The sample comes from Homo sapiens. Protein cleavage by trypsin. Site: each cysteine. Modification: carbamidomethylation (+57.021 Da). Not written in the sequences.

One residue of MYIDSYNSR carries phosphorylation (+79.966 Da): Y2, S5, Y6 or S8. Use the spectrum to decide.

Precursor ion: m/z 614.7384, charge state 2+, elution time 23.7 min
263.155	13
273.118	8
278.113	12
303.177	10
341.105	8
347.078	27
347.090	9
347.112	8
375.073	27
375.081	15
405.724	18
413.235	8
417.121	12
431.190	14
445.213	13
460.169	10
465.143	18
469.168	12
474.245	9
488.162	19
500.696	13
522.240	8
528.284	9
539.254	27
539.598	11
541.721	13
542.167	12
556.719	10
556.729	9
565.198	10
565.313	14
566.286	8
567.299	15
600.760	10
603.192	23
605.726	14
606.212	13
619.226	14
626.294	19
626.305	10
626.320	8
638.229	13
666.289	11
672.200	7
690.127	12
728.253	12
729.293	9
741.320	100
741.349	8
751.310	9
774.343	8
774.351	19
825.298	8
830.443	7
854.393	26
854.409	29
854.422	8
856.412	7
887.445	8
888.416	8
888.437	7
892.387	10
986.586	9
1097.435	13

Result: site Y2, MY(ph)IDSYNSR. For b(4) at 603.192, y(6) at 741.320 and y(7) at 854.393, Y2 gives a match and placement on S5 gives none. y(4) at 539.254, y(6) at 741.320 and y(7) at 854.393: consistent with Y2, not with Y6. A fit to y(4) at 539.254, y(6) at 741.320 and y(7) at 854.393 is obtained with Y2 and not with S8.

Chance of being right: 0.99
What each peak is:
- 347.078: a(2)
- 375.081: b(2)
- 460.169: a(3)
- 488.162: b(3)
- 522.240: y(4)-NH3
- 539.254: y(4)
- 603.192: b(4)
- 605.726: parent-H2O(2+)
- 626.294: y(5)
- 672.200: b(5)-H2O
- 741.320: y(6)
- 854.393: y(7)
- 1097.435: y(8)